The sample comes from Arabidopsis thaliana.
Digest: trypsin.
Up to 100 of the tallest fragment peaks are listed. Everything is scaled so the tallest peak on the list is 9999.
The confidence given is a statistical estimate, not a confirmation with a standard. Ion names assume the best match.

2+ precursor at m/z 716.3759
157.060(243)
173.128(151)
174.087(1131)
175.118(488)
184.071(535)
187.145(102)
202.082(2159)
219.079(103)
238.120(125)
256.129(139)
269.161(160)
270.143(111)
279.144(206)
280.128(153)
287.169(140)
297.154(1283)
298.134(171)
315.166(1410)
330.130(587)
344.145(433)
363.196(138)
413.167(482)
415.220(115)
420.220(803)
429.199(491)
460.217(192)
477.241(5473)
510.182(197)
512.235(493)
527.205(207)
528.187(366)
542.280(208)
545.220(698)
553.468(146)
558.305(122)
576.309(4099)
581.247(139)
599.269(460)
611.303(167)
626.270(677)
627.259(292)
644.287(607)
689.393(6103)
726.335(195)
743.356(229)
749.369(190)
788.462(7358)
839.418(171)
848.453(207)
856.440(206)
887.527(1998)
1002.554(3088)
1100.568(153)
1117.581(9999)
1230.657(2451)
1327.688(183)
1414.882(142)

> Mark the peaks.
{"a2": 174.087, "y1": 175.118, "b2-H2O": 184.071, "b2": 202.082, "a3": 287.169, "b3-H2O": 297.154, "b3": 315.166, "int(DDV)": 330.130, "int(IDD)": 344.145, "y3": 363.196, "b4-NH3": 413.167, "y4": 420.220, "int(DDVV)": 429.199, "y5-NH3": 460.217, "y5": 477.241, "b5-H2O": 527.205, "b5-NH3": 528.187, "b5": 545.220, "y6": 576.309, "b6-H2O": 626.270, "b6-NH3": 627.259, "b6": 644.287, "y7": 689.393, "b7-NH3": 726.335, "b7": 743.356, "y8": 788.462, "b8-NH3": 839.418, "b8": 856.440, "y9": 887.527, "y10": 1002.554, "y11": 1117.581, "y12": 1230.657}

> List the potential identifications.
NSIDDVVLVGGSTR
Assignment confidence: secure, 99%

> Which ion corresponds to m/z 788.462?
m/z 788.462 is assigned as y8, that is, the last 8 residues (VLVGGSTR), charge 1+.

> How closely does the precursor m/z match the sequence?
The deviation from the calculated m/z of 716.3755 is +0.5 ppm.